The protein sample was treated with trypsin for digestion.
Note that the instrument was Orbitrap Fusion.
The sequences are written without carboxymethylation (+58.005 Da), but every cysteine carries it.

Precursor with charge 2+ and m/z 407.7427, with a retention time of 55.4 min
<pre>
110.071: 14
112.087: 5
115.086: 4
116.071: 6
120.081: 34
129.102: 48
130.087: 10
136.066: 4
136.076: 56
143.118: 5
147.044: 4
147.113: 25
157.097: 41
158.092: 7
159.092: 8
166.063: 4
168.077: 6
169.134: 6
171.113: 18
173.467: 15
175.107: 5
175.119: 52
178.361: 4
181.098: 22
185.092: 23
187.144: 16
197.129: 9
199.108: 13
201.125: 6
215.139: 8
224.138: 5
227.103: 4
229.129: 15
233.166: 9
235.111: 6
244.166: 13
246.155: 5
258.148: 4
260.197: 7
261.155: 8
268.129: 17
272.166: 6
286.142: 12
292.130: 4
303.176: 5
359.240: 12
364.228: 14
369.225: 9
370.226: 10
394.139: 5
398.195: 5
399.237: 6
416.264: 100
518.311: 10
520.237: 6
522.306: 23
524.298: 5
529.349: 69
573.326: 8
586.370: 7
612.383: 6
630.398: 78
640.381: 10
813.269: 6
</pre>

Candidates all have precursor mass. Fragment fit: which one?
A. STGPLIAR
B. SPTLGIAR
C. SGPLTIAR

Result: B, SPTLGIAR.

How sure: 0.99
Fragment ions: imm(R-NH3) 112.087, internal-LG-CO 143.118, a2 157.097, y1-NH3 158.092, internal-LG 171.113, y1 175.119, internal-PT-H2O 181.098, b2 185.092, internal-TL-CO 187.144, internal-TL-H2O 197.129, internal-PT 199.108, internal-TL 215.139, y2-NH3 229.129, y2 246.155, a3 258.148, b3-H2O 268.129, b3 286.142, y3 359.240, y7(2+) 364.228, parent-NH3(2+) 399.237, y4 416.264, y5 529.349, y6-H2O 612.383, y6 630.398